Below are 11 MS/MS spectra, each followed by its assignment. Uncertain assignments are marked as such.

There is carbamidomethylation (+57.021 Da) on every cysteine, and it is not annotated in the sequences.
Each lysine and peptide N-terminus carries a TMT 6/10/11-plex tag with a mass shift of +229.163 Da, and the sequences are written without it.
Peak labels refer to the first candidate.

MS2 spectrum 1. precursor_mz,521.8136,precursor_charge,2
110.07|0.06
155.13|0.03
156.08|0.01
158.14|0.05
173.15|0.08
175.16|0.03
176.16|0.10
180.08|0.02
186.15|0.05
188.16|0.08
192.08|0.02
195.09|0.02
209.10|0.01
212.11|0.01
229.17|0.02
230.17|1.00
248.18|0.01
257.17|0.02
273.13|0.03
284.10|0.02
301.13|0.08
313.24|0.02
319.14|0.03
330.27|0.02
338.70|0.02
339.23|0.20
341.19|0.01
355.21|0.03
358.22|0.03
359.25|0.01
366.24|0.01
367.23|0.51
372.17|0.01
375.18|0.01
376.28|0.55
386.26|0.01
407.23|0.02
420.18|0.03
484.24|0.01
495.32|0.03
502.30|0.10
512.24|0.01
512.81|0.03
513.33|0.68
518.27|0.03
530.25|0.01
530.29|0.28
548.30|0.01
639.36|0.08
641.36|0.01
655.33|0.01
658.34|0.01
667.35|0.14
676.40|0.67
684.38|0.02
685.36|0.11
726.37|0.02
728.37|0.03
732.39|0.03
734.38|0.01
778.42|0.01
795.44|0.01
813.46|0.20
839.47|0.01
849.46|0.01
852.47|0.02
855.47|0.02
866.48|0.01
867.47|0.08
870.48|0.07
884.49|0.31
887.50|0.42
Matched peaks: 110.07 H immonium | 230.17 whole tag | 338.70 y6++ | 339.23 a1+ | 367.23 b1+ | 512.81 parent-H2O++ | 676.40 y6+
Candidates, best first:
#1 HTLSISR | possible
Neutral mass: 1041.613 Da

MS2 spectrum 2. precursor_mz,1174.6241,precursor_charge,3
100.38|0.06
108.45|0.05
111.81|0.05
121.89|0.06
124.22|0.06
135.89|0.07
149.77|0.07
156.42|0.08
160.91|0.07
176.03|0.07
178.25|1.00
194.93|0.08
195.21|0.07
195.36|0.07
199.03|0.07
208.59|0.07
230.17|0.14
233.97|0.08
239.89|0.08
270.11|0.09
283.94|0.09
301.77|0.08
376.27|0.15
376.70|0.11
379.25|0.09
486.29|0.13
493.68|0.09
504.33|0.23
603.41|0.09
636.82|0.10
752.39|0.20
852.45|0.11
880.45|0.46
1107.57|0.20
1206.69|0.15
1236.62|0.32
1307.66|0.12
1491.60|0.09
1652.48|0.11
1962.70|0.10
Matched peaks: 230.17 whole tag | 270.11 internal-PGD | 376.27 y1+ | 376.70 b4++ | 486.29 b2+ | 504.33 y2+ | 603.41 y3+ | 752.39 b4+ | 852.45 a5+ | 880.45 b5+ | 1107.57 b7+ | 1206.69 y9+ | 1236.62 b8+ | 1307.66 b9+
Candidates, best first:
#1 QQHEQLNEAAQGILTGPGDVSLSTSQVQK | probable
Chemical formula: C144[13C]8H251N41[15N]2O52; Precursor error: -0.6 ppm; Source protein: Microtubule-actin cross-linking factor 1, isoforms 1/2/3/4/5 (MACF1, Q9UPN3); Location: 4632-4660; Neutral mass: 3520.850 Da

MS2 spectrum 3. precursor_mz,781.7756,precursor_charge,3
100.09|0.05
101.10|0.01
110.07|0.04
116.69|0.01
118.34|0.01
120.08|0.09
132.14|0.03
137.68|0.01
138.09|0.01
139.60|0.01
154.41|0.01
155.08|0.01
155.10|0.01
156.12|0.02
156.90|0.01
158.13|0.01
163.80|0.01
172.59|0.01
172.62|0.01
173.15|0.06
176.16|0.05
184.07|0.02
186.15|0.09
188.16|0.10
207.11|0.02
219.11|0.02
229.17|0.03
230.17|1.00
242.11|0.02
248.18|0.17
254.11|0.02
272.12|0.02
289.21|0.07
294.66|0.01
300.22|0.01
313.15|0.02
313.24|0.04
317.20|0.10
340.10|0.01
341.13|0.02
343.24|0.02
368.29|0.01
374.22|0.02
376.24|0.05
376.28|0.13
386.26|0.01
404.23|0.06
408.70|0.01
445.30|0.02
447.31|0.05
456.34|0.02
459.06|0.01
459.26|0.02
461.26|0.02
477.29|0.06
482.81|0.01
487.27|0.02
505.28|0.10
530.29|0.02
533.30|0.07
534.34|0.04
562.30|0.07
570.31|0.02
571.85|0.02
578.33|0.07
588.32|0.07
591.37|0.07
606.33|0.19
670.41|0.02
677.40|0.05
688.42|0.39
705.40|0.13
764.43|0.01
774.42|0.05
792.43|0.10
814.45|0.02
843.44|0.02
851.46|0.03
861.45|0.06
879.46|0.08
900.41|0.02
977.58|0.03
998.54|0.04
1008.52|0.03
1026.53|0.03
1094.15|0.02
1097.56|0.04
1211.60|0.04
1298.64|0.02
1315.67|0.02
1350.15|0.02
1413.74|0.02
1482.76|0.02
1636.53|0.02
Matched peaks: 120.08 F immonium | 219.11 internal-FA | 230.17 whole tag | 242.11 internal-PGS | 289.21 a1+ | 313.15 internal-PGSA | 317.20 b1+ | 376.24 a2+ | 376.28 y1+ | 404.23 b2+ | 445.30 internal-SK | 447.31 y2+ | 477.29 a3+ | 487.27 b3-H2O+ | 505.28 b3+ | 534.34 y3+ | 578.33 a4+ | 588.32 b4-H2O+ | 591.37 y4+ | 606.33 b4+ | 670.41 y5-H2O+ | 677.40 a5+ | 688.42 y5+ | 705.40 b5+ | 774.42 b6-H2O+ | 792.43 b6+ | 851.46 a7+ | 861.45 b7-H2O+ | 879.46 b7+ | 998.54 a8+ | 1008.52 b8-H2O+ | 1026.53 b8+ | 1097.56 b9+ | 1211.60 b10+ | 1298.64 b11+
Candidates, best first:
#1 SSTTVSSFANSKPGSAK | confident
Chemical formula: C93[13C]12H174N23[15N]3O33; Precursor error: -0.0 ppm; Source protein: Cullin-4B (CUL4B, Q13620); Location: 179-195; Neutral mass: 2342.305 Da

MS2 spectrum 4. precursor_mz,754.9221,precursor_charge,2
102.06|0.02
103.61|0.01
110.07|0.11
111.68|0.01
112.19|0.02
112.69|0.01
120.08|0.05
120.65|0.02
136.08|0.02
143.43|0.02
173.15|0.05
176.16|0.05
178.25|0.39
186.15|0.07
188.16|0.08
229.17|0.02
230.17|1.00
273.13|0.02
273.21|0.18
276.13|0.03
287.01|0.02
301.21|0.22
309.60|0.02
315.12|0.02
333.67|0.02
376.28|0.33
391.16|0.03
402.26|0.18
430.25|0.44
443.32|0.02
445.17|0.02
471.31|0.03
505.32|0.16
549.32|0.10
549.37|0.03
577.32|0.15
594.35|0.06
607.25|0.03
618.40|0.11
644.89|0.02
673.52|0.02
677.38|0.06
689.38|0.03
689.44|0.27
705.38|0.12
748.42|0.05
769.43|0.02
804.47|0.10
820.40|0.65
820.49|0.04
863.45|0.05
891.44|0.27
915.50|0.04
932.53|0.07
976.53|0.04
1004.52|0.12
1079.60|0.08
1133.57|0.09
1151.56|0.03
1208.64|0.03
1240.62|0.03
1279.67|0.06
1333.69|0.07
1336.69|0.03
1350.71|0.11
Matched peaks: 102.06 E immonium | 120.08 F immonium | 230.17 whole tag | 273.21 a1+ | 276.13 internal-FQ | 301.21 b1+ | 376.28 y1+ | 391.16 internal-FQD | 402.26 a2+ | 430.25 b2+ | 505.32 y2+ | 549.32 a3+ | 577.32 b3+ | 618.40 y3+ | 677.38 a4+ | 689.44 y4+ | 705.38 b4+ | 804.47 y5+ | 820.40 b5+ | 863.45 a6+ | 891.44 b6+ | 915.50 y6-NH3+ | 932.53 y6+ | 976.53 a7+ | 1004.52 b7+ | 1079.60 y7+ | 1133.57 b8+ | 1208.64 y8+
Candidates, best first:
#1 AEFQDALEK | confident
Chemical formula: C62[13C]8H111N13[15N]2O21; Precursor error: +0.6 ppm; Neutral mass: 1507.830 Da

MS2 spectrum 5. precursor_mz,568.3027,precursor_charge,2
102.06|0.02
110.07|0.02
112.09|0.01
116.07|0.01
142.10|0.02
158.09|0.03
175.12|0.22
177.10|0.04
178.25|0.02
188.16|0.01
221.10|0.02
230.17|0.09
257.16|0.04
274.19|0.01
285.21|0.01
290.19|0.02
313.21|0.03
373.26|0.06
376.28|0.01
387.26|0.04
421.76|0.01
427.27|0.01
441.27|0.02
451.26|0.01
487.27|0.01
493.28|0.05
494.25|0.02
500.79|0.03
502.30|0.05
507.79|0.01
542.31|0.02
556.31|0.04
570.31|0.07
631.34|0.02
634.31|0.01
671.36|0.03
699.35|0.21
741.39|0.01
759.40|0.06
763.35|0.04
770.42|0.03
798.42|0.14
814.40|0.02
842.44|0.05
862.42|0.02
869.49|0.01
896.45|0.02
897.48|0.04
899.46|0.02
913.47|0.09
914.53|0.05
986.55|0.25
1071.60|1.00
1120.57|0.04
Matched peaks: 102.06 E immonium | 112.09 R-NH3 immonium | 158.09 y1-NH3+ | 175.12 y1+ | 230.17 whole tag | 257.16 y2-NH3+ | 274.19 y2+ | 373.26 y3+ | 441.27 b2-CH4SO+ | 502.30 y4+ | 570.31 b3-CH4SO+ | 631.34 y5+ | 634.31 b3+ | 699.35 b4-CH4SO+ | 741.39 y6-H2O+ | 759.40 y6+ | 763.35 b4+ | 798.42 b5-CH4SO+ | 862.42 b5+
Candidates, best first:
#1 M[Oxidation]QEEVVR | confident
Chemical formula: C44[13C]4H83N12[15N]O16S; Precursor error: +0.2 ppm; Source protein: Plectin (PLEC, Q15149); Location: 1534-1540; Neutral mass: 1134.591 Da

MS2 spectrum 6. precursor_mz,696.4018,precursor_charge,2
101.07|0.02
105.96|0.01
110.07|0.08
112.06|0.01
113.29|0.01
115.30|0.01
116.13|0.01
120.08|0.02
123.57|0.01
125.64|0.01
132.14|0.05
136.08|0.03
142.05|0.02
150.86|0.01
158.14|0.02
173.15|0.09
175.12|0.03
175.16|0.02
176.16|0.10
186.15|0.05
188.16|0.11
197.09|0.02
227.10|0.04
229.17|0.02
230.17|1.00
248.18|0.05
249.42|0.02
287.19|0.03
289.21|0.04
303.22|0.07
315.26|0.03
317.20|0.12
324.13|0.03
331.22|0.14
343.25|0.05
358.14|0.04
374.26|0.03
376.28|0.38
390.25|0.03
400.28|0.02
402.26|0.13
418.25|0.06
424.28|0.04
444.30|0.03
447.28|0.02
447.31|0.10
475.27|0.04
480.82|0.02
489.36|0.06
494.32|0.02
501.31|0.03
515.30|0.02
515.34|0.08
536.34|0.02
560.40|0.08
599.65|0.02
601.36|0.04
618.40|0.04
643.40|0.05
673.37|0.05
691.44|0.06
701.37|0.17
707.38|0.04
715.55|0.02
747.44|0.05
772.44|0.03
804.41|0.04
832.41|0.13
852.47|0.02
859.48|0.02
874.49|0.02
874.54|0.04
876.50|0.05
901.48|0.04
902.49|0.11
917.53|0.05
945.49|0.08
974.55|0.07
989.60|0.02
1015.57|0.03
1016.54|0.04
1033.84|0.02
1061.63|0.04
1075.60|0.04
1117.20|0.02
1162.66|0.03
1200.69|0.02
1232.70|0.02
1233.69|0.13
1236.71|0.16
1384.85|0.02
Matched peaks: 230.17 whole tag | 289.21 a1+ | 317.20 b1+ | 358.14 internal-PEM | 376.28 y1+ | 390.25 a2+ | 418.25 b2+ | 447.28 a3+ | 447.31 y2+ | 475.27 b3+ | 560.40 y3+ | 673.37 a5+ | 691.44 y4+ | 701.37 b5+ | 804.41 a6+ | 832.41 b6+ | 917.53 y6+ | 945.49 b7+ | 974.55 y7+ | 1075.60 y8+
Candidates, best first:
#1 STGPEMLAK | confident
Chemical formula: C55[13C]8H108N12[15N]2O18S; Precursor error: -0.4 ppm; Source protein: Testis-expressed protein 11 (TEX11, Q8IYF3); Location: 258-266; Neutral mass: 1390.789 Da

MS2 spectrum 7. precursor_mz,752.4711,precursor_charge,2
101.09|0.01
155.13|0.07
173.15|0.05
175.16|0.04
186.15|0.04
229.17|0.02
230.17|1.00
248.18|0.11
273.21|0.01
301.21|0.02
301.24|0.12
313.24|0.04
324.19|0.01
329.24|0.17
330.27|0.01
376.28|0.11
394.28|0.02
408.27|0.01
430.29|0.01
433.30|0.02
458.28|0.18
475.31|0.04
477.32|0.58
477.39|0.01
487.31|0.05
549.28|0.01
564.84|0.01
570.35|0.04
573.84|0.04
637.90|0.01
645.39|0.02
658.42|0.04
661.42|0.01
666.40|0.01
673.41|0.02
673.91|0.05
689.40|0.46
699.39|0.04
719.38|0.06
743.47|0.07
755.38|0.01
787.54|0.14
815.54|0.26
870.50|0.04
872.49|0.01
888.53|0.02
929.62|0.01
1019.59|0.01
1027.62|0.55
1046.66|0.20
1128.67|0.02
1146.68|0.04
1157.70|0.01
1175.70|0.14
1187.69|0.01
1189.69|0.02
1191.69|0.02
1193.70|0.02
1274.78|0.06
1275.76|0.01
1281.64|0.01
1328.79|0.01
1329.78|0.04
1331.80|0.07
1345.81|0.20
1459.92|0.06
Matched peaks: 230.17 whole tag | 301.24 a1+ | 329.24 b1+ | 376.28 y1+ | 430.29 a2+ | 458.28 b2+ | 477.32 y2+ | 487.31 internal-EK | 564.84 b6++ | 570.35 internal-KPD | 689.40 y4+ | 699.39 internal-EKPD | 743.47 parent-H2O++ | 787.54 a3+ | 815.54 b3+ | 1027.62 b5+ | 1046.66 y5+ | 1128.67 b6+ | 1157.70 y6-H2O+ | 1175.70 y6+
Candidates, best first:
#1 VEKPDTK | probable
Chemical formula: C59[13C]12H121N12[15N]3O19; Precursor error: -0.0 ppm; Source protein: Large ribosomal subunit protein eL6 (RPL6, Q02878); Location: 6-12; Neutral mass: 1502.928 Da

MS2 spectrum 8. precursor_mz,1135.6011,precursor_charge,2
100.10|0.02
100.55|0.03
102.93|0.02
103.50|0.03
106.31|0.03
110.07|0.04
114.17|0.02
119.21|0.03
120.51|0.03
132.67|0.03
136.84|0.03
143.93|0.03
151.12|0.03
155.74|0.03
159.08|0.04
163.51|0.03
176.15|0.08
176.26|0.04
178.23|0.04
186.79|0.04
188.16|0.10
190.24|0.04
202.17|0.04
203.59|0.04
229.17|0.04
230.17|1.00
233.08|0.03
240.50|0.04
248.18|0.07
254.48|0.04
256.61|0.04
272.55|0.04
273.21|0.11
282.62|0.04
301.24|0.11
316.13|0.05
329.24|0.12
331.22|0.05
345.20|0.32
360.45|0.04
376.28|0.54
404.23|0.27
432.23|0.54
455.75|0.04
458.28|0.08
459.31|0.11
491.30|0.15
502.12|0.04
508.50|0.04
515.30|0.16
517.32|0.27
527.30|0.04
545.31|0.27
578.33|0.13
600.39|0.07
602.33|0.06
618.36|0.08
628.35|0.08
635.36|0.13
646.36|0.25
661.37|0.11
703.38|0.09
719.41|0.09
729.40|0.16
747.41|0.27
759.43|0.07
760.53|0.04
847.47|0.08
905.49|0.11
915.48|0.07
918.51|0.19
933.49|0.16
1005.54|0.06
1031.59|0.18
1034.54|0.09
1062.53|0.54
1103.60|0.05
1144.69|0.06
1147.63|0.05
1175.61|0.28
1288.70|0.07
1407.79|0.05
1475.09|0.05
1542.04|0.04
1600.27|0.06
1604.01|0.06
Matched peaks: 230.17 whole tag | 316.13 internal-WE | 345.20 b1+ | 376.28 y1+ | 404.23 a2+ | 432.23 b2+ | 491.30 y2+ | 517.32 a3+ | 527.30 b3-H2O+ | 545.31 b3+ | 578.33 y3+ | 628.35 b4-H2O+ | 646.36 b4+ | 661.37 y4-CH4SO+ | 719.41 a5+ | 729.40 b5-H2O+ | 747.41 b5+ | 847.47 y6-CH4SO+ | 905.49 a6+ | 915.48 b6-H2O+ | 918.51 y7-CH4SO+ | 933.49 b6+ | 1031.59 y8-CH4SO+ | 1034.54 a7+ | 1062.53 b7+ | 1103.60 parent-CH4SO++ | 1175.61 b8+ | 1288.70 b9+
Candidates, best first:
#1 DSITTWEILAVSM[Oxidation]SDK | confident
Chemical formula: C94[13C]8H166N20[15N]2O33S; Precursor error: -1.8 ppm; Source protein: Complement C3 (C3, P01024); Location: 797-812; Neutral mass: 2269.188 Da

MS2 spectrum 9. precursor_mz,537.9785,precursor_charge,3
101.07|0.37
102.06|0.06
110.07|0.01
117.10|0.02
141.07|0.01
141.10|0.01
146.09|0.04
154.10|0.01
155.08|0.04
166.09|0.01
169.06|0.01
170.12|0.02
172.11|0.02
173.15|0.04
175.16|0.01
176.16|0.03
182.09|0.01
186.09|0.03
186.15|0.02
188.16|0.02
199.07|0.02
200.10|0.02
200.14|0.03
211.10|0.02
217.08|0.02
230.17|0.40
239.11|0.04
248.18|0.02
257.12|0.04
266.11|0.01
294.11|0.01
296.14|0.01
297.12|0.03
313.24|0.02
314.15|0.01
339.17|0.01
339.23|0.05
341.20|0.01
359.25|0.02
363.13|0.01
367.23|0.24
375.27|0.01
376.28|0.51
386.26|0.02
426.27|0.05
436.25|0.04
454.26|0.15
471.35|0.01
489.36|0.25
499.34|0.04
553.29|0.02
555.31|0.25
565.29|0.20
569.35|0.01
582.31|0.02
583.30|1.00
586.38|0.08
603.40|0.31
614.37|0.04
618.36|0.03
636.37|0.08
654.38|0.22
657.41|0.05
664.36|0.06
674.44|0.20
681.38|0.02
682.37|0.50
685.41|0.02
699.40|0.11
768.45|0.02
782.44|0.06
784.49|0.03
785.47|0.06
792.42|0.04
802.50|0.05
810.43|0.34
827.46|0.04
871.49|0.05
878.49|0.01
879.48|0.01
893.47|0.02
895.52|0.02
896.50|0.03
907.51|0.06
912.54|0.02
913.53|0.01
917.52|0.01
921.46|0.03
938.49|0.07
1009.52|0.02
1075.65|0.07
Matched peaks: 101.07 Q immonium | 102.06 E immonium | 110.07 H immonium | 172.11 internal-QA-CO | 186.09 internal-AN | 199.07 internal-SE-H2O | 200.10 internal-QA | 217.08 internal-SE | 230.17 whole tag | 257.12 internal-QQ | 314.15 internal-QAN | 339.23 a1+ | 359.25 y1-NH3+ | 367.23 b1+ | 376.28 y1+ | 426.27 a2+ | 436.25 b2-H2O+ | 454.26 b2+ | 471.35 y2-H2O+ | 489.36 y2+ | 555.31 a3+ | 565.29 b3-H2O+ | 583.30 b3+ | 586.38 y3-NH3+ | 603.40 y3+ | 654.38 a4+ | 657.41 y4-NH3+ | 664.36 b4-H2O+ | 674.44 y4+ | 682.37 b4+ | 782.44 a5+ | 785.47 y5-NH3+ | 792.42 b5-H2O+ | 802.50 y5+ | 810.43 b5+ | 913.53 y6-NH3+ | 921.46 b6-NH3+ | 938.49 b6+ | 1009.52 b7+
Candidates, best first:
#1 HSEVQQANLK | confident
Chemical formula: C64[13C]8H120N18[15N]2O21; Precursor error: -0.6 ppm; Source protein: Coatomer subunit beta' (COPB2, P35606); Location: 319-328; Neutral mass: 1610.914 Da

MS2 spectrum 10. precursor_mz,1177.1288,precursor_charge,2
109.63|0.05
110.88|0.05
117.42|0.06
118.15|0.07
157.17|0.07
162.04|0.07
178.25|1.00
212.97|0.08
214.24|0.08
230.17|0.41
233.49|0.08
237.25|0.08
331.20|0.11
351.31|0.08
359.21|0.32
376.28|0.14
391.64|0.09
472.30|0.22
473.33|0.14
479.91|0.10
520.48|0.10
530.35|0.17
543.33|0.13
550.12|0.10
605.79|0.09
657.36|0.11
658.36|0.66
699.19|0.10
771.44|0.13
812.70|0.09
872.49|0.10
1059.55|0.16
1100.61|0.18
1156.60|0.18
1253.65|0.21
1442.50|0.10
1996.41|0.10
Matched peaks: 230.17 whole tag | 359.21 b1+ | 376.28 y1+ | 472.30 b2+ | 473.33 y2+ | 530.35 y3+ | 543.33 b3+ | 658.36 b4+ | 771.44 b5+ | 872.49 b6+ | 1059.55 y8+ | 1100.61 b8+ | 1156.60 y9+ | 1253.65 y10+
Candidates, best first:
#1 ELADITLDPPPNCSAGPK | confident
Chemical formula: C97[13C]8H171N23[15N]2O33S; Precursor error: +1.3 ppm; Source protein: Ubiquitin-conjugating enzyme E2 E1 (UBE2E1, P51965); Location: 55-72; Neutral mass: 2352.243 Da

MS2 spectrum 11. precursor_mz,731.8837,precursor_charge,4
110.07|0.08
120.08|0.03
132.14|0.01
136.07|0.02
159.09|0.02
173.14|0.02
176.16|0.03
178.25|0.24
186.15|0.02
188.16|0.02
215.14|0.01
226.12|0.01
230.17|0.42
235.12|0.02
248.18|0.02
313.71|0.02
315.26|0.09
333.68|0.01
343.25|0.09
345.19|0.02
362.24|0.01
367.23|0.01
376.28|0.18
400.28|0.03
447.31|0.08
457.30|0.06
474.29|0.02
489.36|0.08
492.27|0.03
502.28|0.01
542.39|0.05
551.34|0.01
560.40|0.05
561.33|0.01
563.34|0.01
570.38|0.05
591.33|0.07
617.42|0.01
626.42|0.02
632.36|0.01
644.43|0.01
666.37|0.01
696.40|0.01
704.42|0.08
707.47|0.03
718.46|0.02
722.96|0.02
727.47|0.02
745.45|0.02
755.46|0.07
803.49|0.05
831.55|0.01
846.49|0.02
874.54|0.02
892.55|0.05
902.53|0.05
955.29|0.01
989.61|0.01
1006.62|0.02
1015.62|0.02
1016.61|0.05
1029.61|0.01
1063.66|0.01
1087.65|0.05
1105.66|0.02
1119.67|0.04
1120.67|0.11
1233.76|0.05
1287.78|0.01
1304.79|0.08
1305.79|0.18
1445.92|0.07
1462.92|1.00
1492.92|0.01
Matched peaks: 110.07 H immonium | 120.08 F immonium | 230.17 whole tag | 313.71 y3++ | 362.24 y4++ | 376.28 y1+ | 489.36 y2+ | 492.27 b2+ | 563.34 a3+ | 591.33 b3+ | 626.42 y3+ | 704.42 b4+ | 803.49 b5+
Candidates, best first:
#1 DFVLVPQM[Oxidation]SQHMEDWIPHLK | possible
#2 DFVLVPQMSQHM[Oxidation]EDWIPHLK | possible
The fragments leave the site open.
Source protein: Bifunctional epoxide hydrolase 2 (EPHX2, P34913); Location: 496-515; Neutral mass: 2923.506 Da

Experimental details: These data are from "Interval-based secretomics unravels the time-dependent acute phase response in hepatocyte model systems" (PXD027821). The sample material stems from Homo sapiens. The study measures time-resolved protein secretion of the hepatocyte cell lines HepG2 and HepaRG after acute-phase stimulation with IL1b or IL6, using short serum-free collection windows over several days. It also tests ADAM and matrix metalloprotease inhibitors, such as TAPI-0, for their effect on cell surface shedding. Samples were multiplexed with TMT labels. Protein digestion was performed with trypsin. The peptides were measured on Q Exactive.